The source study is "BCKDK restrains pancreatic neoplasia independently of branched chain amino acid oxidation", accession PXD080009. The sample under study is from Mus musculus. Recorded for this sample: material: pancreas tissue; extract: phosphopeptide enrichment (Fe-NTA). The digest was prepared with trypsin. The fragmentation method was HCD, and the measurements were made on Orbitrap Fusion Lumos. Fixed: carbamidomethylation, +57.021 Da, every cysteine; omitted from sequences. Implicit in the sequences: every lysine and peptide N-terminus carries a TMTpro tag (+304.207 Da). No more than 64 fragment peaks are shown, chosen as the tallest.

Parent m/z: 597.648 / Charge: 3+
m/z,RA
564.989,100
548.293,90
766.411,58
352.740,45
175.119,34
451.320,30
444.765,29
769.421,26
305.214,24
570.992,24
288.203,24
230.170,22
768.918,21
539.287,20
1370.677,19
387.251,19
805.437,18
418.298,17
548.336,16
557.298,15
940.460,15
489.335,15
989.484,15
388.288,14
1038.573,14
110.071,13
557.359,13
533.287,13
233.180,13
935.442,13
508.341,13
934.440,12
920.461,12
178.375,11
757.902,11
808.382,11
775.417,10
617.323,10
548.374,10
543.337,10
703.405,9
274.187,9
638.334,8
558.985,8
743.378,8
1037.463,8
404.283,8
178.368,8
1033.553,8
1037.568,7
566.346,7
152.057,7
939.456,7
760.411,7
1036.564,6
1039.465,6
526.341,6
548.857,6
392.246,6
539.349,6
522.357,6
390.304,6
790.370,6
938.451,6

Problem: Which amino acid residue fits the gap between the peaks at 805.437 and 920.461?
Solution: The spacing comes out at 115.024. That corresponds to aspartate (D), residue mass 115.027.

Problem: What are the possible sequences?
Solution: LAGSGDDS(+79.97)PKR (99%)

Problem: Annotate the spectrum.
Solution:
y1 175.119
tag ion 305.214
y3^2 352.740
y4-H3PO4^2 387.251
a1 390.304
b1 418.298
y5-H3PO4^2 444.765
b2 489.335
precursor-H3PO4^3 564.989
y10-H3PO4^2 638.334
b6 805.437
b7 920.461
b8-H3PO4 989.484

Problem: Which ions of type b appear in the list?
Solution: b1, b2, b6 and b7.

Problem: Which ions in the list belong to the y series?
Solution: y1 and y3.

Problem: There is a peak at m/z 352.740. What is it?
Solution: m/z 352.740: y3^2, the last 3 residues (PKR), charge 2+.

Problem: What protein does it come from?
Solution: Phostensin (Ppp1r18, Q8BQ30), residues 205 to 215.